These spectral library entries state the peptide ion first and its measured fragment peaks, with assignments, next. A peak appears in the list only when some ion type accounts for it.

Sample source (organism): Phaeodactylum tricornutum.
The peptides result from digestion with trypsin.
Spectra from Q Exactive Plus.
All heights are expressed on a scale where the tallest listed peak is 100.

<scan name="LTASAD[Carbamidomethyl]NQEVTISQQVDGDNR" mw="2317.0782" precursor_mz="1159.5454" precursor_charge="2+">
<m_z>1018.453 1232.584 461.208 289.161 576.236 1331.653 1131.535 1460.701 803.364 675.302 931.425 1874.838 197.128 175.118 1702.784 1588.753 1001.429 268.164 355.195 1443.662 1086.504 786.343 1215.559 1068.493 841.365 272.134 1945.871 215.138 415.153 244.091 1169.542 544.197 287.097</m_z>
<y>100 82 76 68 37 37 25 25 20 15 12 12 12 11 10 10 9 8 8 7 7 6 4 4 4 4 4 4 4 3 3 3 3</y>
<label>"y9" "y11" "y4" "y2" "y5" "y12" "y10" "y13" "y7" "y6" "y8" "y16" "b2-18" "y1" "y15" "y14" "y9-17" "b3-18" "b4-18" "y13-17" "b10" "y7-17" "y11-17" "b10-18" "b8-17" "y2-17" "y17" "b2" "internal-D[Carbamidomethyl]NQ" "internal-AD[Carbamidomethyl]" "b11-18" "internal-D[Carbamidomethyl]NQE" "internal-D[Carbamidomethyl]N"</label>
</scan>
Estimated probability: 0.90